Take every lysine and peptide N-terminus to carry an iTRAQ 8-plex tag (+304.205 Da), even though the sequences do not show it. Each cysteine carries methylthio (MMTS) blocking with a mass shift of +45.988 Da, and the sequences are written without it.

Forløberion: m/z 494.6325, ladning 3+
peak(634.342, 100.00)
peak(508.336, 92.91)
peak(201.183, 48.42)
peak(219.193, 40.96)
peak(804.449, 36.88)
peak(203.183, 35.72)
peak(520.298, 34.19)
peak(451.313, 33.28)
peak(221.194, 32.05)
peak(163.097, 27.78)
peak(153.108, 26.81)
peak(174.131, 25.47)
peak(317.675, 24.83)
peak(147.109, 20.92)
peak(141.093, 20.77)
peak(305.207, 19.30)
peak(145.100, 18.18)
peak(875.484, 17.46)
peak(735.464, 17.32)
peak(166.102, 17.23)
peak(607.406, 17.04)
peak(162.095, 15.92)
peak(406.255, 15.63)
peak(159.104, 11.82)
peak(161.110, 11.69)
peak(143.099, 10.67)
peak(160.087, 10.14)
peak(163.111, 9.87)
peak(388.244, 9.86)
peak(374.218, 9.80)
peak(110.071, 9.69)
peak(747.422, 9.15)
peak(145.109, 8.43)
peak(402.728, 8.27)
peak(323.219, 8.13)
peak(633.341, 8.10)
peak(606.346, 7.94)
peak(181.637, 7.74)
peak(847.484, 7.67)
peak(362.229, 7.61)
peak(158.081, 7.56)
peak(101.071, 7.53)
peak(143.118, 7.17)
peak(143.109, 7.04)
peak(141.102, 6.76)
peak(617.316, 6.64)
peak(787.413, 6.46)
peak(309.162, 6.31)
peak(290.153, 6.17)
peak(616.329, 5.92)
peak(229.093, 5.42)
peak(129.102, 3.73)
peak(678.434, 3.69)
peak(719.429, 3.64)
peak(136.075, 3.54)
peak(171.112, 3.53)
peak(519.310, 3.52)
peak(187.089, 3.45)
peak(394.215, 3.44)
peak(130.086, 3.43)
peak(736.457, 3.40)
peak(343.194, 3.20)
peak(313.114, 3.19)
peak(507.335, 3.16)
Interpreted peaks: 406.255 b1; 451.313 y1; 508.336 y2; 520.298 b2; 606.346 a3; 607.406 y3; 616.329 b3-H2O; 617.316 b3-NH3; 634.342 b3; 678.434 y4; 719.429 a4; 735.464 y5; 747.422 b4; 787.413 b5-NH3; 804.449 b5; 847.484 a6; 875.484 b6
Call: TNNLGAVGK
Posterior probability: 99%
Mods: only the fixed ones
Molecular formula: C50[13C]14H112N18[15N]2O19
Calculated monoisotopic mass: 1480.8823 Da
Precursor error: -4.5 ppm
Bonds covered: 8 of 8
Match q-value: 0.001
Protein match: SCP domain-containing protein (T4E_191, A0A0V0Y356)
Species: Trichinella pseudospiralis
Measured neutral mass: 1480.876 Da
Order not fixed by the main ion series: none

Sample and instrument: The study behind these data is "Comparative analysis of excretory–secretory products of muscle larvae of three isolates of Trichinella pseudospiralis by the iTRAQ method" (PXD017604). Sample origin: Trichinella pseudospiralis. Proteins were cut into peptides with trypsin. Acquisition instrument: Q Exactive.